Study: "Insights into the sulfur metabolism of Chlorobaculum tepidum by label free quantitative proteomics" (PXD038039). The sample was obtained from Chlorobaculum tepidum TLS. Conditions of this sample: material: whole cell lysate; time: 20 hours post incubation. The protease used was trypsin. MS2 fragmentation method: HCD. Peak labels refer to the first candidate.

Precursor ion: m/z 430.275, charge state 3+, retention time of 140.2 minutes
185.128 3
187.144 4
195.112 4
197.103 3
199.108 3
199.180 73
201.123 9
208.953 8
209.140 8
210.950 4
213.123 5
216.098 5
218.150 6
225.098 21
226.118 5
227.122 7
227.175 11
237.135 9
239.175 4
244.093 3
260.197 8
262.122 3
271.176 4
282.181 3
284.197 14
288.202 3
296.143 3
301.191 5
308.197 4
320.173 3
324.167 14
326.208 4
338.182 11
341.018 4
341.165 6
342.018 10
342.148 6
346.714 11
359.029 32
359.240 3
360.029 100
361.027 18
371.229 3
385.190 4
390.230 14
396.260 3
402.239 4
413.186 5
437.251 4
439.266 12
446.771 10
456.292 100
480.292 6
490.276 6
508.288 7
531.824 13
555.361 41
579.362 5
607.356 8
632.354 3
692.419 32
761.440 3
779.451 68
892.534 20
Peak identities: 185.128: AL internal | 197.103: SH-CO internal | 199.180: a2 | 201.123: IS internal | 209.140: HV-CO internal | 225.098: SH internal | 227.175: b2 | 237.135: HV internal | 271.176: y2-NH3 | 282.181: PAL internal | 284.197: b3 | 288.202: y2 | 320.173: ISH-H2O internal | 324.167: SHV internal | 338.182: ISH internal | 346.714: y6²⁺ | 359.240: y3 | 371.229: GIIS internal | 390.230: y7²⁺ | 437.251: ISHV internal | 439.266: y4-NH3 | 446.771: y8²⁺ | 456.292: y4 | 531.824: y10²⁺ | 555.361: y5 | 579.362: y11-H2O²⁺ | 692.419: y6 | 761.440: y7-H2O | 779.451: y7 | 892.534: y8
Putative peptide: LIGIISHVPALR
Confidence in the match: 99%
Mods: none
Matched intensity: 63%
Source protein: Exonuclease SbcC (sbcC, Q8KDA7)
Residues: 1183-1194
Measured neutral mass: 1287.803 Da
Stretches of unproven order: L11-R12